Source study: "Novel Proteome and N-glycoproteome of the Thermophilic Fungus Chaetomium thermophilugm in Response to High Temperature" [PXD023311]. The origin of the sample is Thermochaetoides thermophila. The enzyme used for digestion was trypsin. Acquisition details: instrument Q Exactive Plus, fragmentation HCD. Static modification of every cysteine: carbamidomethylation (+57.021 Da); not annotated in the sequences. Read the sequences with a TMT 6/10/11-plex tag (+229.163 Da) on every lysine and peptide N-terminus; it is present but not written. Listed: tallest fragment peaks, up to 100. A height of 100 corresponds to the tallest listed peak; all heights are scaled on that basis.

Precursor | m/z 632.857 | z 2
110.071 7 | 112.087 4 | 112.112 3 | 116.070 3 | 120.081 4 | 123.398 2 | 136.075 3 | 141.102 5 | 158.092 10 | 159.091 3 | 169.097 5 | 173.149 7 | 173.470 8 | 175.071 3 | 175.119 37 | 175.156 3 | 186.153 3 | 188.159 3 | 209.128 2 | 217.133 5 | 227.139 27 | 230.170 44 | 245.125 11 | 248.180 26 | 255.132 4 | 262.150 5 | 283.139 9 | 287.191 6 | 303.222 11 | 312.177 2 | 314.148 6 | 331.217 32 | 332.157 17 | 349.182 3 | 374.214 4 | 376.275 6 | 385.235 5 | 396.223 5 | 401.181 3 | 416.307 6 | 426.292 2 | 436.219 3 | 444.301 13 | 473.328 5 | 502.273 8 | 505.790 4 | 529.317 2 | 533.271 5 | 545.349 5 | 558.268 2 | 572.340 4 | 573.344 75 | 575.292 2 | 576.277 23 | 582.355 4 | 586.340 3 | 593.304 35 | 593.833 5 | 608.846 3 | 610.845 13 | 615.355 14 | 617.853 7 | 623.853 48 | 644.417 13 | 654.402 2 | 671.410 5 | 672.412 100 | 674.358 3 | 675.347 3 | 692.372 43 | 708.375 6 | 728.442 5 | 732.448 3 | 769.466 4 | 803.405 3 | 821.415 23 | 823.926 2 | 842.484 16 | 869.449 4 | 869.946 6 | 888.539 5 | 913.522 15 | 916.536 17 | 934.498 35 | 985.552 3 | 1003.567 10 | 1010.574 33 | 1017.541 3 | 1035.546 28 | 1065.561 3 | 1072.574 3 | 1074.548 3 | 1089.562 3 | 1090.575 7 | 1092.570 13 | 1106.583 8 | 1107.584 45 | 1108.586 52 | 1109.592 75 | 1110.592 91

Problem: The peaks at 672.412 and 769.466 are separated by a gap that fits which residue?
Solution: The spacing comes out at 97.054. That corresponds to proline (P), residue mass 97.053.

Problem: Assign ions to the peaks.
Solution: y(1) +R 175.119, y(2) +S 262.150, y(3) +S 349.182, y(5) +PF 593.304, y(6) +V 692.372, y(7) +E 821.415, y(8) +I 934.498, b(1) +T 331.217, b(2) +I 444.301, b(3) +E 573.344, b(4) +V 672.412, b(5) +P 769.466, b(6) +F 916.536, b(7) +S 1003.567, y(1)-NH3 158.092, y(2)-NH3 245.125, y(3)-NH3 332.157, y(5)-H2O 575.292, y(5)-NH3 576.277, y(6)-H2O 674.358, y(6)-NH3 675.347, y(7)-H2O 803.405, b(2)-H2O 426.292, b(4)-H2O 654.402, b(7)-H2O 985.552, a(1) 303.222, a(2) 416.307, a(3) 545.349, a(4) 644.417, a(6) 888.539, parent-H2O 2+ 623.853, internal SS 175.071, imm. R-NH3 112.087, imm. F 120.081, whole tag 230.170

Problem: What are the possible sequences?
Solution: TIEVPFSSR, 99%

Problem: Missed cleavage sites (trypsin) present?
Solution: There are none.

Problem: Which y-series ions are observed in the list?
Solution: y1, y2, y3, y5, y6, y7 and y8.

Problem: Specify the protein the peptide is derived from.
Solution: LEM-like domain-containing protein (CTHT_0059670, G0SET8, Chaetomium thermophilum), residues 276 to 284.

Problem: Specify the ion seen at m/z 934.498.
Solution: For m/z 934.498, the assignment is y(8): the last 8 residues (IEVPFSSR), charge 1+.